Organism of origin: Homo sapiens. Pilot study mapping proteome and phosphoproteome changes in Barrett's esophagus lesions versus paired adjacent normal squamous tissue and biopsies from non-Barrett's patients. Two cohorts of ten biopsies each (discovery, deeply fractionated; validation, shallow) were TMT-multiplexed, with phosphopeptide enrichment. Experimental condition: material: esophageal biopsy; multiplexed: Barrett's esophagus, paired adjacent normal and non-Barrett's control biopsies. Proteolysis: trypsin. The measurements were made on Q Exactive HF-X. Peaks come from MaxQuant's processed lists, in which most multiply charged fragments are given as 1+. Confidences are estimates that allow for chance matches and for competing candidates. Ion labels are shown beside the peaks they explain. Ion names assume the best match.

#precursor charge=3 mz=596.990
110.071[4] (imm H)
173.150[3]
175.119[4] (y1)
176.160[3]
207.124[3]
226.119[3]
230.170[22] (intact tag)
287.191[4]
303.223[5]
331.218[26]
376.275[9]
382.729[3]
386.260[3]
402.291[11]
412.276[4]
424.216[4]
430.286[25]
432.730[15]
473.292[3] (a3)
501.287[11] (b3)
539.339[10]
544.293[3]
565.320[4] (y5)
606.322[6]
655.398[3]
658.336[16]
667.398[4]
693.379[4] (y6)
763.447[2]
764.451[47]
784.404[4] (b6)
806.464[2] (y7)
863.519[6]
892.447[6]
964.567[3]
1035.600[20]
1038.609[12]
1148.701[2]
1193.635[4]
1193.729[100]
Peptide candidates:
1. (tmt)-DGVPEGAQLQGPVHR - 90%
Mods: a TMT 6/10/11-plex tag on the N-terminus | Molecular formula: C74[13C]4H126N23[15N]O24 | Share of listed intensity explained: 14% | Bonds covered: 6 of 14 | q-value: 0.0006 | Precursor neutral mass: 1787.948 Da | Residues whose order the peaks leave open: D1-V3, P4-G6, A7-Q8, G11-H14